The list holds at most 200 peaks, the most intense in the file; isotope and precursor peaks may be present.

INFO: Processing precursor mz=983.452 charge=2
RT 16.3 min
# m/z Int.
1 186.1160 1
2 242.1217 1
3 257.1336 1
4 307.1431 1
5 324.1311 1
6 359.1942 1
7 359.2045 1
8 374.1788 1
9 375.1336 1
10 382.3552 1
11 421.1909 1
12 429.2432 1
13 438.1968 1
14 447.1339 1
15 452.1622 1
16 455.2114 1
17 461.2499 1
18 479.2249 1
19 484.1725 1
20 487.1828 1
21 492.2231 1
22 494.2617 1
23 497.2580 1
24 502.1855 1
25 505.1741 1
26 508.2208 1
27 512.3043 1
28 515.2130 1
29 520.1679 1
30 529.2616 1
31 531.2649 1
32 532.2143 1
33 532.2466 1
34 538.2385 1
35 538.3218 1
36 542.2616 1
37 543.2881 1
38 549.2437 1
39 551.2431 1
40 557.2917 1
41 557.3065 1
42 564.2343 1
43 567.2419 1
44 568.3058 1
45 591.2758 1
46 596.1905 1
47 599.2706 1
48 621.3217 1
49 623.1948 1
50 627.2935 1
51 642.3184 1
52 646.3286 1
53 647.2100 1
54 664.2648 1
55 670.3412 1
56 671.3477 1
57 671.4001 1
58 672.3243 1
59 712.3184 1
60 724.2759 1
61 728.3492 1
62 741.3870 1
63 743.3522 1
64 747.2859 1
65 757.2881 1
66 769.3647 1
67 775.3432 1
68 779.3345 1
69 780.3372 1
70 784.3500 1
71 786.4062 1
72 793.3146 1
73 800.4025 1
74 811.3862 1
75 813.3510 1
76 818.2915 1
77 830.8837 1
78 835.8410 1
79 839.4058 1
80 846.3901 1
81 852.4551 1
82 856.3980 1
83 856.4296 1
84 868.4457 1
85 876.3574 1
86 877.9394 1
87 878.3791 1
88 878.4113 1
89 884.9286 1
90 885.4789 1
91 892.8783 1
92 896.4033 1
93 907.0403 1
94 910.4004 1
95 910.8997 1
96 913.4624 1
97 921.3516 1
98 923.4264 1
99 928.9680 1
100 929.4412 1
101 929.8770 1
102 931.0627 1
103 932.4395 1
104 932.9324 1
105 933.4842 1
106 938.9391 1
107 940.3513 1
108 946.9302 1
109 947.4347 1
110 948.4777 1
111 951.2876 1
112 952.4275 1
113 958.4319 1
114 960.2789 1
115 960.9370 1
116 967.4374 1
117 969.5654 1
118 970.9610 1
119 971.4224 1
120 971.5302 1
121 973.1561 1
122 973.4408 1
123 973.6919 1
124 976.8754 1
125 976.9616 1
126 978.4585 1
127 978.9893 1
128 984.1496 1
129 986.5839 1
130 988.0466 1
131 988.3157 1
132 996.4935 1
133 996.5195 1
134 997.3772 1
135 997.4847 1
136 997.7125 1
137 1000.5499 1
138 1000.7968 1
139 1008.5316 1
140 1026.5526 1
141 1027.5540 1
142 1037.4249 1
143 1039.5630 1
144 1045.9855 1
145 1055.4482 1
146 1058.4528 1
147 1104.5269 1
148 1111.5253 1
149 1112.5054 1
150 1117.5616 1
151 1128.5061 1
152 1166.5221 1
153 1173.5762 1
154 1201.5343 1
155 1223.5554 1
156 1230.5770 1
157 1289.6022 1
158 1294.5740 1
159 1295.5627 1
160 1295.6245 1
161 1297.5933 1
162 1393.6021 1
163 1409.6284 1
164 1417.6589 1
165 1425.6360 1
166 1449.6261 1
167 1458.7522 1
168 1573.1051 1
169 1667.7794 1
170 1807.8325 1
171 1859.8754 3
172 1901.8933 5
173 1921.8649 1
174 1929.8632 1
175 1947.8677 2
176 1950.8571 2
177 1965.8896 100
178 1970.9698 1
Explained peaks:
ion	m/z
y2+	307.1431
y3+	421.1909
y4+	549.2437
y5+	664.2648
y6+	793.3146
y7+	940.3513
y9+	1166.5221
y10+	1294.5740
y11+	1409.6284
b4+	557.2917
b5+	672.3243
b7+	913.4624
b8+	1026.5526
b9+	1173.5762
b11+	1417.6589
b14++	910.4004
y4-NH3+	532.2143
y7-CH4SO+	876.3574
y10-CH4SO+	1230.5770
b8-H2O+	1008.5316
prec+	1965.8896
b14++ isotope	910.8997
Best hit: [Carbamidomethyl]-KLEEDQIIM[Oxidation]EDQNC[Carbamidomethyl]K (confidence 15%); else K[Carbamidomethyl]LEEDQIIM[Oxidation]EDQNC[Carbamidomethyl]K (confidence 5%); else KLE[Carbamidomethyl]EDQIIM[Oxidation]EDQNC[Carbamidomethyl]K (confidence 5%); else KLEE[Carbamidomethyl]DQIIM[Oxidation]EDQNC[Carbamidomethyl]K (confidence 5%); else anything else (confidence 70%)
Precursor neutral mass: 1964.889 Da

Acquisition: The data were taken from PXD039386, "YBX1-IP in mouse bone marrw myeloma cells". The sample analysed here came from Mus musculus. Conditions of this sample: material: bone marrow myeloma cells; treatment: immunoprecipitation with anti-YBX1 antibody; extract: YBX1 immunoprecipitate, in-gel trypsin digest. The protein sample was treated with trypsin for digestion. For these measurements the instrument was Q Exactive HF and fragmentation was done by CID.